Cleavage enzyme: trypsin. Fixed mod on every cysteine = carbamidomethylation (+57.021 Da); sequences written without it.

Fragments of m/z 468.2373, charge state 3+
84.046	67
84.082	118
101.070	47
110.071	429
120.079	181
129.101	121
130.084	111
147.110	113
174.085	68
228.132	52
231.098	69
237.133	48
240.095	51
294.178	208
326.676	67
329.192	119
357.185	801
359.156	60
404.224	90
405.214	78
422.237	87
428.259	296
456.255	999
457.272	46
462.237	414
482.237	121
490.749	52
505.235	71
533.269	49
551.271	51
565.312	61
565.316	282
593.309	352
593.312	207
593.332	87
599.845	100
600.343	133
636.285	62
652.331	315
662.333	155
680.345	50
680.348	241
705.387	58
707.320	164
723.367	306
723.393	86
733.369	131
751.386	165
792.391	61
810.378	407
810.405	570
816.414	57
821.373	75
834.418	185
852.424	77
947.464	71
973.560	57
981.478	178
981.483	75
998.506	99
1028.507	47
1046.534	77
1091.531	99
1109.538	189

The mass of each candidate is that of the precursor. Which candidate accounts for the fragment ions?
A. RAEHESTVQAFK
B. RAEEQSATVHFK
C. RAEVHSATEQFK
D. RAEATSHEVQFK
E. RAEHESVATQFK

Choice C, RAEVHSATEQFK. Match counts for b and y ions: 5 for A, 5 for B, 16 for C, 7 for D and 7 for E.

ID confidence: confident, 99%
Ions assigned:
y1	147.110
y2	294.178
y3	422.237
y5	652.331
y6	723.367
y7	810.405
y8	947.464
y9	1046.534
b3	357.185
b4	456.255
b5	593.312
b6	680.348
b7	751.386
b8	852.424
b9	981.478
b10	1109.538
y1-H2O	129.101
y1-NH3	130.084
y3-NH3	405.214
y4-H2O	533.269
y7-H2O	792.391
y9-H2O	1028.507
b6-H2O	662.333
b7-H2O	733.369
b8-H2O	834.418
b9-H2O 2+	482.237
b10-H2O	1091.531
a3	329.192
a4	428.259
a7	723.393
prec-H2O 3+	462.237
internal-TE	231.098
internal-VH	237.133
internal-TEQ	359.156
Imm-Q	101.070
Imm-H	110.071
Imm-F	120.079